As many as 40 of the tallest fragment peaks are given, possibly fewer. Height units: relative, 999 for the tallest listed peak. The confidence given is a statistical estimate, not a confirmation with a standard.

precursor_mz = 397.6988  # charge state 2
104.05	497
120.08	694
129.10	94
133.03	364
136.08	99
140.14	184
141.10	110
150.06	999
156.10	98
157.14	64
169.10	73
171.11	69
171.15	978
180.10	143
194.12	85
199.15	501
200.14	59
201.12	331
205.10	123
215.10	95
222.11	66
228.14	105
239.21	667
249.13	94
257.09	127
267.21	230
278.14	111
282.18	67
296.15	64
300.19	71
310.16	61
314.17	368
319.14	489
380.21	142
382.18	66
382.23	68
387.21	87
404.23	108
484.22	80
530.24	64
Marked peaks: {"150.06": "y1 +M", "249.13": "y2 +V", "205.10": "b2 +FG", "319.14": "b3 +N", "104.05": "imm(M)", "120.08": "imm(F)"}
First choice: FGNLNVM, high, 85%
Formula: C35H55N9O10S
Monoisotopic mass: 793.3793 Da
Precursor mass error: +4.8 ppm
Matched intensity: 33%
Cleavages seen: 4 of 6
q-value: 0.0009
Species: Saccharomyces cerevisiae

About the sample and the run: The biological source of the sample is Saccharomyces cerevisiae. The sample: material: mitochondria; genotype: fmp40 deletion; method: Orbitrap Exploris 480, DDA positive mode. Proteolytic enzyme: trypsin. Precursor fragmentation: HCD.